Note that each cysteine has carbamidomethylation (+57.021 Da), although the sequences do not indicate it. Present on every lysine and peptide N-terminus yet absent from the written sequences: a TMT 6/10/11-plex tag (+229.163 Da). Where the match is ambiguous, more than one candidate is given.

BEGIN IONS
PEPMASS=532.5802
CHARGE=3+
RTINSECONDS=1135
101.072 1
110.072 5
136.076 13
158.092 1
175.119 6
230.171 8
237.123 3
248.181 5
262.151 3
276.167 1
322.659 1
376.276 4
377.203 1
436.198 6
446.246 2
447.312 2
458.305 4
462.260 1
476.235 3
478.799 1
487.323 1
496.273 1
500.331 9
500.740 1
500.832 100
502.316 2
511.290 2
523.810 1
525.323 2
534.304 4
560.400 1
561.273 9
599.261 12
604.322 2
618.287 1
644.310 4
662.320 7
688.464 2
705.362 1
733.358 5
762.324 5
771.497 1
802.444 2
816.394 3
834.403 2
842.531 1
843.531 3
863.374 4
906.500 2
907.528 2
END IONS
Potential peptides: {"SEDTATYYCTR": 0.99}
Chemical formula: C64[13C]4H103N16[15N]O25S | Monoisotopic mass: 1594.7136 Da | Error: +3.2 ppm | Intensity explained: 34% | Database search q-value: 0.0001
Annotation:
ion	m/z
imm Y	136.076
y1-17	158.092
y1	175.119
cleaved tag	230.171
y2	276.167
y3	436.198
b2	446.246
b3	561.273
y4	599.261
b4-18	644.310
b4	662.320
a5	705.362
b5	733.358
y5	762.324
b6-18	816.394
b6	834.403
y6	863.374

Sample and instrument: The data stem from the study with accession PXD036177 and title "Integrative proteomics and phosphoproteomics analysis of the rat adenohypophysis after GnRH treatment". Source organism: Rattus norvegicus. Conditions of this sample: material: adenohypophysis; multiplexed conditions: negative control and GnRH (gonadorelin) treated. The enzyme used for digestion was trypsin. Fragmentation was carried out by HCD, with Q Exactive HF as the instrument.